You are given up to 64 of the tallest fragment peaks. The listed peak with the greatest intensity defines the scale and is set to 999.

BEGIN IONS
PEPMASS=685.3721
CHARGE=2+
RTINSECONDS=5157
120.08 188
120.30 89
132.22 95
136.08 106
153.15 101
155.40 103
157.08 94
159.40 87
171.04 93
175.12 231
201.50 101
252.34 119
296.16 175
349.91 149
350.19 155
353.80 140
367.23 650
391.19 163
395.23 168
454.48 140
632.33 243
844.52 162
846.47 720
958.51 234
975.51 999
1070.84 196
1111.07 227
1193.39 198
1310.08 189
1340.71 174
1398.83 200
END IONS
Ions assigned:
| m/z | ion |
|---|---|
| 175.12 | y1 |
| 391.19 | y3 |
| 632.33 | y5 |
| 846.47 | y7 |
| 975.51 | y8 |
| 296.16 | b3 |
| 395.23 | b4 |
| 367.23 | a4 |
Peptide: (-17.03)-QALVETIQLSER
Confidence: 99%
Modifications: cyclisation to pyroglutamate on the N-terminus | Chemical formula: C59H100N16O21 | Explained intensity: 50% | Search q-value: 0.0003 | Measured neutral mass: 1368.730 Da | Order not shown by the fragments: Q1-L3, T6-I7, Q8-L9, S10-E11

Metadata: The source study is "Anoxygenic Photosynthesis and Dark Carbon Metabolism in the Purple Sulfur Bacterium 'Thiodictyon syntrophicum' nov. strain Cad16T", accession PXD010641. Sampled organism(s): Candidatus Thiodictyon syntrophicum str. Cad16. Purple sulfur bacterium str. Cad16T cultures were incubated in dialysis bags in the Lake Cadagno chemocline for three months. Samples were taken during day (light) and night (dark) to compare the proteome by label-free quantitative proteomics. Experimental condition: strain: Cad16T; genome: GCA_002813775.1; material: cells from in situ dialysis bag culture; medium: autotrophic Pfennig's medium II; setting: Lake Cadagno chemocline, in situ. The digestion used trypsin. Instrument: Q Exactive, HCD.